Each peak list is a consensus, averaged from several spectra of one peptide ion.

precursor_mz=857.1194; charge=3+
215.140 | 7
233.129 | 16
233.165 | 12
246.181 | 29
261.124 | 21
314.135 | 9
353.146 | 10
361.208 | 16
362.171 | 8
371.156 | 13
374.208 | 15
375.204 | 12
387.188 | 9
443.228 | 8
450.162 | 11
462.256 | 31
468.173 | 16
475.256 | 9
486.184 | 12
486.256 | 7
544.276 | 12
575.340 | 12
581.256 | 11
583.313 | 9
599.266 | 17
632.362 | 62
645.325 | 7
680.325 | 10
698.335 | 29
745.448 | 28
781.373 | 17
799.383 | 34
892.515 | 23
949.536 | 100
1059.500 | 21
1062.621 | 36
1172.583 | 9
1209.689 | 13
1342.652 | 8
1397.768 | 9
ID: DGPTDLVTPYLSTFLGFIGITDVK
Conf.: secure, 99%
Other candidates: none
Modified residues: none
Elemental formula: C120H185N25O37
Theoretical neutral mass: 2568.3363 Da
Share of listed intensity explained: 91%
From protein: FMN-dependent NADH:quinone oxidoreductase (azoR, P41407)
Residues: 147-170
Protein's organism: Escherichia coli
Residues the ladder does not order: D1-T4, P9-Y10, S12-T13, V23-K24
Fragment matches:
internal IT: 215.14
internal PY-CO: 233.13
y2: 246.18
internal PY: 261.12
internal PTD: 314.14
b4-H2O: 353.15
y3: 361.21
internal TPY: 362.17
b4: 371.16
internal PYL: 374.21
internal GFIG: 375.20
internal GITD: 387.19
y4: 462.26
b5-H2O: 468.17
internal TPYL: 475.26
b5: 486.18
y5: 575.34
b6-H2O: 581.26
b6: 599.27
y6: 632.36
b7-H2O: 680.33
b7: 698.34
y7: 745.45
b8-H2O: 781.37
b8: 799.38
y8: 892.52
y9: 949.54
b10: 1059.50
y10: 1062.62
b11: 1172.58
y11: 1209.69
b13-H2O: 1342.65
y13: 1397.77

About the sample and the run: Derived from Escherichia coli. For these spectra the fragmentation method was HCD.